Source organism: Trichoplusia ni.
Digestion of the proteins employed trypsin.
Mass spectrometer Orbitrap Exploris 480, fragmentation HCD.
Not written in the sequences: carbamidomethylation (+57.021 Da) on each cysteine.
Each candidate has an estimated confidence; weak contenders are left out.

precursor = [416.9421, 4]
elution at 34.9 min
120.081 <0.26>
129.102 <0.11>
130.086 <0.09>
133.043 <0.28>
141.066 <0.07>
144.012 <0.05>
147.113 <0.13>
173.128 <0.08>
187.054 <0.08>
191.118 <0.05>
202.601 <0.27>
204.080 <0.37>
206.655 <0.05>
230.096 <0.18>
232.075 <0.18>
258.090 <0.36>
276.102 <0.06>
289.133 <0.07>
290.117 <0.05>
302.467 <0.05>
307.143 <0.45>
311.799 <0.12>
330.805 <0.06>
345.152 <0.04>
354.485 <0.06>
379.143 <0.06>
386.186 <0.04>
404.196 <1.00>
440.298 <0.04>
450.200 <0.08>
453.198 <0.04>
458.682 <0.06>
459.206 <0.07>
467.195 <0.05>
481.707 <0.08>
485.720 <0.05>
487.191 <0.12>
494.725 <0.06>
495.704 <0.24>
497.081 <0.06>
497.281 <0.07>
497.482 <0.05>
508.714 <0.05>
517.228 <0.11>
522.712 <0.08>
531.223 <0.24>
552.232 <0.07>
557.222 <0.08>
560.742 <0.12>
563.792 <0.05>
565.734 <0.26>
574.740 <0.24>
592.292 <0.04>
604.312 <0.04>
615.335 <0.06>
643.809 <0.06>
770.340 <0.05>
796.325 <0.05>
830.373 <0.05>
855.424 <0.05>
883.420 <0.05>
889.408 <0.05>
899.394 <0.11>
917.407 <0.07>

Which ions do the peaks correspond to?
120.08	imm F
129.10	y1-H2O+
130.09	y1-NH3+
133.04	a1+
147.11	y1+
202.60	y3++
204.08	a2+
230.10	int(PC-CO)
232.08	b2+
258.09	int(PC)
289.13	y2-H2O+
290.12	y2-NH3+
307.14	y2+
311.80	b7+++
330.81	b8+++
354.49	b9+++
379.14	b3+
386.19	y3-H2O+
404.20	y3+
458.68	b7-NH3++
467.20	b7++
487.19	b8-NH3++
495.70	b8++
522.71	b9-NH3++
531.22	b9++
563.79	y10++
565.73	b10-H2O++
574.74	b10++
604.31	y5+
643.81	y11++
796.33	b6+

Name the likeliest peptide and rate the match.
CAFCTRHGASIPCK (0.99)

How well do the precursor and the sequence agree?
With a calculated m/z of 416.9418, the error comes to +0.7 ppm.

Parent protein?
Histone-lysine N-methyltransferase 2C-like (LOC113500809, A0A7E5W9Z4), residues 322 to 335.

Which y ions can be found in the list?
y1, y2, y3, y5, y10 and y11.